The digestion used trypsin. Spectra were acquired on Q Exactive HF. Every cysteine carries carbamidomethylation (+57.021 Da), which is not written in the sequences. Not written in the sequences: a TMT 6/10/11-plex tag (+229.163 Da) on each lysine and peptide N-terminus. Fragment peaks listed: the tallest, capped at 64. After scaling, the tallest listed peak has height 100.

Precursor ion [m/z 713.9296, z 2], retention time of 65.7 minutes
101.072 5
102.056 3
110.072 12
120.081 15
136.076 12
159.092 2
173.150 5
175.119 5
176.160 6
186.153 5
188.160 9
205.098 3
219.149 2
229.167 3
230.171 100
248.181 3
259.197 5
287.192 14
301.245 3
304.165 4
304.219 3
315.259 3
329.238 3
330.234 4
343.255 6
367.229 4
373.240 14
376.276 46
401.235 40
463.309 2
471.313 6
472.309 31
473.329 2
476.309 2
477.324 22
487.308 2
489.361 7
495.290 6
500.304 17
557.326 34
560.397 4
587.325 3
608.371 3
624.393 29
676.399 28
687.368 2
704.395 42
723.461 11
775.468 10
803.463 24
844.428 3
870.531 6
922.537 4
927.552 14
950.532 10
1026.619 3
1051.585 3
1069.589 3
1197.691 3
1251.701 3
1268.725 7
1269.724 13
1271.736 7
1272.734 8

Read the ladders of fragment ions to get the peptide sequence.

The precursor ion (m/z 713.9296, charge 2+) has a neutral mass of 1425.845 Da.

For the y series, read from the C-terminus and start from water plus a proton (19.018):
y1 376.276: +357.258 = K(+229.16)
y2 477.324: +101.048 = T
y3 624.393: +147.069 = F
y4 723.461: +99.068 = V
y5 870.531: +147.070 = F
y6 927.552: +57.021 = G
y7 1026.619: +99.067 = V
The last y ion falls 400.23 short of MH+, which corresponds to a mass that would fit G + N, after taking off the terminal +229.16

Stepping through the b ions from the N-terminus, beginning from a proton (1.007):
b1 287.192: +286.185 = G with the terminal +229.16
b2 401.235: +114.043 = N
b3 500.304: +99.069 = V
b4 557.326: +57.022 = G
b5 704.395: +147.069 = F
b6 803.463: +99.068 = V
b7 950.532: +147.069 = F
b8 1051.585: +101.053 = T
Step from the final b ion to the whole peptide (MH+ - H2O): 357.26 = K(+229.16)

For the matched peptide, GNVGFVFTK, the calculated mass is 1425.839 Da.

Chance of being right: 99%
Fragment matches: 230.171 whole tag, 376.276 y(1), 704.395 b(5), 401.235 b(2), 557.326 b(4), 472.309 a(3), 624.393 y(3), 676.399 a(5), 803.463 b(6), 477.324 y(2), 500.304 b(3), 120.081 imm(F), 373.240 a(2), 927.552 y(6), 287.192 b(1), 723.461 y(4), 950.532 b(7), 775.468 a(6), 870.531 y(5), 259.197 a(1), 304.165 internal-VGF, 922.537 a(7), 1051.585 b(8), 205.098 internal-GF, 1026.619 y(7), 687.368 b(5)-NH3